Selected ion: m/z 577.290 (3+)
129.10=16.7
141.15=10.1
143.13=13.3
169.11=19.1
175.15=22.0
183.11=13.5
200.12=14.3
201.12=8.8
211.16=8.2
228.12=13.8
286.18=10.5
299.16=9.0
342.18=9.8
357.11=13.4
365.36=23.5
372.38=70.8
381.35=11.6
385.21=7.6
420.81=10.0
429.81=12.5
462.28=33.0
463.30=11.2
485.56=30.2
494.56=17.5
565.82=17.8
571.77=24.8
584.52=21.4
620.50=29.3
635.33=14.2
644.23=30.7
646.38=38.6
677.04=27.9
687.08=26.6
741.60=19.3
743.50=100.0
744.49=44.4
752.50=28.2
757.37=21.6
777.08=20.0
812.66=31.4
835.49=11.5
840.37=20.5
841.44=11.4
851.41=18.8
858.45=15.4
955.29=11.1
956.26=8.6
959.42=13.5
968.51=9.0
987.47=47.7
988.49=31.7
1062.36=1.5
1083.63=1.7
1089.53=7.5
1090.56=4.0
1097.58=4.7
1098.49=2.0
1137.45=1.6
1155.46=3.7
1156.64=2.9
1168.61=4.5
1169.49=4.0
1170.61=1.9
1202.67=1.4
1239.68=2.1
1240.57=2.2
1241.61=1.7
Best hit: AGDREDITEPAICALR (99%)
Modified residues: none; Chemical formula: C71H120N22O26S; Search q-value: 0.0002; Protein: Catenin beta-1 (Ctnnb1, Q02248); Residues: 454-469; Organism: Mus musculus; Precursor neutral mass: 1728.848 Da
What each peak is:
y7	743.50
y7++	372.38
b9	987.47
y7 iso1	744.49
y6	646.38
y4	462.28
b9 iso1	988.49
b6	644.23
y1	175.15
b7	757.37
b8-H2O	840.37
b9++	494.56
b2	129.10
b8	858.45
b8++	429.81
b8-H2O iso1	841.44
y4 iso1	463.30
b8-H2O++	420.81
y3-NH3	342.18
b11	1155.46
b11 iso1	1156.64

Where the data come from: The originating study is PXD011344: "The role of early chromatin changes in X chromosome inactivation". The specimen is from Mus musculus. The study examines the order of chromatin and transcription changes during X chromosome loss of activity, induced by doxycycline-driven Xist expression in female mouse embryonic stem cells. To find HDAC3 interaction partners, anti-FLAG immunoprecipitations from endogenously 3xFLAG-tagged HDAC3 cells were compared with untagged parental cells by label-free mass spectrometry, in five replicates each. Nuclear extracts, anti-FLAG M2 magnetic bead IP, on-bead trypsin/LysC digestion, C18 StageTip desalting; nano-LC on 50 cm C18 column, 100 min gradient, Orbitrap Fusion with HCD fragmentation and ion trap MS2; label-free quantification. The digesting enzyme was trypsin. The mass spectrometer used was Orbitrap Fusion, with HCD as the fragmentation method. Fragment masses are of low resolution, good to about 0.5 m/z.